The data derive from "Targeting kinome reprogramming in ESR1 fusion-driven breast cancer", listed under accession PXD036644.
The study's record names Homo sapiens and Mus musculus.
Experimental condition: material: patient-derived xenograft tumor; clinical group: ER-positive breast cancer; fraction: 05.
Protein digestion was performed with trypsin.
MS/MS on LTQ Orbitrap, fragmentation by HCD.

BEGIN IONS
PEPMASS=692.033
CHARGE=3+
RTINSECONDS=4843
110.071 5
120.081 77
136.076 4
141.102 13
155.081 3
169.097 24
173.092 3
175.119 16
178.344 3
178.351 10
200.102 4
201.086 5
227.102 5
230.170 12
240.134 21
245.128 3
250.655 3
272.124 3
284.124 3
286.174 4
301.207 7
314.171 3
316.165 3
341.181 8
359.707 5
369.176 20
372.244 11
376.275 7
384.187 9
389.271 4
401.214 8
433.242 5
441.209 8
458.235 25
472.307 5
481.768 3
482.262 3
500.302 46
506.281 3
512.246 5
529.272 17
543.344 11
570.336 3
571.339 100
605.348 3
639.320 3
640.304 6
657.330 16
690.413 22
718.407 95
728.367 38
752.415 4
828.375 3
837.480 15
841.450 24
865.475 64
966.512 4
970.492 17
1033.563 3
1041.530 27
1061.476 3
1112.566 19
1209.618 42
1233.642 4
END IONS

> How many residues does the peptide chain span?
Its length is 18 residues.

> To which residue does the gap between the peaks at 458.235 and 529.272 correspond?
The gap amounts to 71.037; the matching residue is alanine (A) at residue mass 71.037.

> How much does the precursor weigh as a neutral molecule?
Evaluating 3 × (m/z − 1.00728) gives 2073.077 Da.

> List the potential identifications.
{"[TMT6plex]-AAQAFFPAAELAQAGPER": "99%"}

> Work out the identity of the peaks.
m/z 571.339: b(4)
m/z 718.407: b(5)
m/z 120.081: Imm-F
m/z 865.475: b(6)
m/z 500.302: b(3)
m/z 1209.618: y(12)
m/z 728.367: y(7)
m/z 1041.530: y(10)
m/z 458.235: y(4)
m/z 169.097: PA internal
m/z 841.450: y(8)
m/z 690.413: a(5)
m/z 240.134: PAA internal
m/z 369.176: PAAE internal
m/z 1112.566: y(11)
m/z 970.492: y(9)
m/z 529.272: y(5)
m/z 175.119: y(1)
m/z 657.330: y(6)
m/z 837.480: a(6)
m/z 141.102: PA-CO internal
m/z 230.170: intact tag
m/z 543.344: a(4)
m/z 372.244: b(2)
m/z 384.187: y(3)-NH3
m/z 441.209: y(4)-NH3
m/z 401.214: y(3)
m/z 301.207: b(1)
m/z 640.304: y(6)-NH3
m/z 227.102: PE internal
m/z 201.086: AE internal
m/z 512.246: y(5)-NH3
m/z 472.307: a(3)
m/z 200.102: AQ internal
m/z 1233.642: b(10)
m/z 316.165: FPA internal
m/z 1033.563: b(8)
m/z 155.081: GP internal
m/z 639.320: y(6)-H2O
m/z 482.262: PAAEL internal
m/z 245.128: FP internal
m/z 284.124: GPE internal
m/z 272.124: AAE internal
m/z 173.092: AE-CO internal
m/z 314.171: AEL internal

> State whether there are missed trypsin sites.
Missed cleavages: none.

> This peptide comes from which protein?
SCRIB overlapping open reading frame protein (SCRIB, C0HLS1, Homo sapiens), residues 76 to 93.